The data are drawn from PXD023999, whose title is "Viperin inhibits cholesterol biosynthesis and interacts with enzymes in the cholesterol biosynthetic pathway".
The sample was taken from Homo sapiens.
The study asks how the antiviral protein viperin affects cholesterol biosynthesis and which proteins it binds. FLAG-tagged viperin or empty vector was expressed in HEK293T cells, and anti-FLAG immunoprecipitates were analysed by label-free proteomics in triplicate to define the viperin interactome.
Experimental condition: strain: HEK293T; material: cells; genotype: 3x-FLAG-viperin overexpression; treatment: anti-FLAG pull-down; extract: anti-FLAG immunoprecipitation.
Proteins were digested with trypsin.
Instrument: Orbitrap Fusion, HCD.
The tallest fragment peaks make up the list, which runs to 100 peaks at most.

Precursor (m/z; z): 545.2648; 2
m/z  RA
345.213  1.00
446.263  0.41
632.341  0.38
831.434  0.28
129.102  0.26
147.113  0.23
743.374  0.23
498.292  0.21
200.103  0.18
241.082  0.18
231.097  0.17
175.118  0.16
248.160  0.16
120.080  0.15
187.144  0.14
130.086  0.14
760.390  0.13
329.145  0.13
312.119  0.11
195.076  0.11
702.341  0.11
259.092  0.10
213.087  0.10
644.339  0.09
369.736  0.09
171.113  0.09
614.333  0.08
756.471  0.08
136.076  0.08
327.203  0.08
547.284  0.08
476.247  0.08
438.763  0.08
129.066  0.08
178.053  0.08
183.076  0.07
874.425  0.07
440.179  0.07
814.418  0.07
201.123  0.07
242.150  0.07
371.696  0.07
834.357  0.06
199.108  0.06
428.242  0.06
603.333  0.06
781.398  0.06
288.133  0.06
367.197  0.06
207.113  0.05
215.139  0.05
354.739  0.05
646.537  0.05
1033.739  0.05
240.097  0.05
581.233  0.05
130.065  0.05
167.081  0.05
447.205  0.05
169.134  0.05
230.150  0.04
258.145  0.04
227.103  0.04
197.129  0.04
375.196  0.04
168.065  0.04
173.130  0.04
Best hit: EEAQWTPTK
Assignment confidence: 99%
Molecular formula: C48H72N12O17
Matched intensity: 61%
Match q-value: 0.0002
Source protein: Centrosomal protein of 170 kDa (CEP170, Q5SW79)
Residues: 755-763
Residues the ladder does not order: none
Identified fragments: 345.213 -> y3 | 446.263 -> y4 | 632.341 -> y5 | 831.434 -> y7 | 129.102 -> y1-H2O | 147.113 -> y1 | 743.374 -> y6-NH3 | 200.103 -> internal AQ | 241.082 -> b2-H2O | 231.097 -> a2 | 248.160 -> y2 | 130.086 -> y1-NH3 | 760.390 -> y6 | 329.145 -> internal EAQ | 312.119 -> b3-H2O | 259.092 -> b2 | 171.113 -> internal TP-CO | 614.333 -> y5-H2O | 327.203 -> y3-H2O | 440.179 -> b4-H2O | 814.418 -> y7-NH3 | 371.696 -> y6-H2O²⁺ | 199.108 -> internal TP | 428.242 -> y4-H2O | 288.133 -> internal WT | 230.150 -> y2-H2O